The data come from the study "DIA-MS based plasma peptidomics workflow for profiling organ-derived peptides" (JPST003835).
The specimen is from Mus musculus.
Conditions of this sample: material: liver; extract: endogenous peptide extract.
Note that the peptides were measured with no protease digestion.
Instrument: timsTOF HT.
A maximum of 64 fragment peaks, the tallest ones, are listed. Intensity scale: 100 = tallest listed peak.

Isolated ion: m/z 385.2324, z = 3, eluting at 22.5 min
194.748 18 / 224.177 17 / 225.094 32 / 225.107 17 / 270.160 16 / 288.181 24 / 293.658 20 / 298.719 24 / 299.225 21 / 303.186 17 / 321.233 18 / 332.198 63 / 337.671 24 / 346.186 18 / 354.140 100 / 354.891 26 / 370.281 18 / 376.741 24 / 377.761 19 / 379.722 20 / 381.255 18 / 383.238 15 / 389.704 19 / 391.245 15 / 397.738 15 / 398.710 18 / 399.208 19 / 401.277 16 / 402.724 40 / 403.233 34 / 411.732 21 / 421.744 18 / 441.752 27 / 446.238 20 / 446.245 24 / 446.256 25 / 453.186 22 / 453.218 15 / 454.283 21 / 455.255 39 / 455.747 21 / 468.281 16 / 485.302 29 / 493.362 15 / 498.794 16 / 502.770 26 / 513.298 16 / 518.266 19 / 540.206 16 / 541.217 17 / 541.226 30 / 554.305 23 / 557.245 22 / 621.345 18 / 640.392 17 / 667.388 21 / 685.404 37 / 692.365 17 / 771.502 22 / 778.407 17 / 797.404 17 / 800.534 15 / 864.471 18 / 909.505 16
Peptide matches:
* SHEWKKLIL (70%)
Fragment assignments: 354.140 (b3); 455.255 (b7²⁺); 225.094 (b2); 446.245 (b7-H2O²⁺); 453.186 (HEW internal); 299.225 (y5-NH3²⁺); 389.704 (b6-H2O²⁺); 399.208 (b6²⁺ 13C); 398.710 (b6²⁺); 370.281 (KKL internal); 778.407 (b6-H2O); 909.505 (b7); 800.534 (y6)